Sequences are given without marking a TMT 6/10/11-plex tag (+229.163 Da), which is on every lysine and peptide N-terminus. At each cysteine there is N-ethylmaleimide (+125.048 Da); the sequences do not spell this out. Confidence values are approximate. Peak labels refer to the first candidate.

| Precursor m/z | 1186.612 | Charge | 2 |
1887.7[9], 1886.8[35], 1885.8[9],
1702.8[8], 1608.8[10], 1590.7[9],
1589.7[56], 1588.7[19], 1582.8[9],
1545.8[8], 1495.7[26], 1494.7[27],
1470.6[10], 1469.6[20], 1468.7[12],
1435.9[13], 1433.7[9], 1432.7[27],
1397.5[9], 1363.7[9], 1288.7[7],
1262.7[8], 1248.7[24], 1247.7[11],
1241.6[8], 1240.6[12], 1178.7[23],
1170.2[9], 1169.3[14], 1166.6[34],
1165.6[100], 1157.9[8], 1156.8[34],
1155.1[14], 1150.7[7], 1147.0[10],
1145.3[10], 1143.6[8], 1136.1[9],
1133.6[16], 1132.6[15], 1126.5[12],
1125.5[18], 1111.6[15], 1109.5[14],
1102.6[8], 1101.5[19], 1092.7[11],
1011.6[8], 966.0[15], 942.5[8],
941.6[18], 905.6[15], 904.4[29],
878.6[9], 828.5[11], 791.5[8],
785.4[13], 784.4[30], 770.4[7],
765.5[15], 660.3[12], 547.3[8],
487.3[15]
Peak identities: {"b5": 784.4, "y6": 904.4, "y12": 1588.7, "b8": 1125.5, "b2": 487.3, "y8": 1132.6, "y6 isotope": 905.6, "b5 isotope": 785.4, "b9": 1240.6, "b8 isotope": 1126.5, "y4": 660.3, "b11": 1468.7, "y9": 1247.7, "y15": 1885.8, "y5": 791.5, "y3": 547.3, "b9 isotope": 1241.6}
Likeliest peptide: QEPAEPEDDLDIMLGNK, probable
Intensity explained: 24%; Bond coverage: 8 of 16; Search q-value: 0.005; Protein match: Eukaryotic translation initiation factor 2 subunit 2 (Eif2s2, Q99L45); Protein's organism: Mus musculus

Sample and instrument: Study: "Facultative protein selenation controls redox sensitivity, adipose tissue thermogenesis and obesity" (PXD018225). Biological source: Mus musculus. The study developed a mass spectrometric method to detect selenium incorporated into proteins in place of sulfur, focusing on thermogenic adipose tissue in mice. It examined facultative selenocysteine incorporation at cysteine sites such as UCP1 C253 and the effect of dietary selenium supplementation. The peptides come from proteins digested with trypsin. Acquired on LTQ Orbitrap Velos with CID. Expect fragment mass errors of up to 0.5 m/z.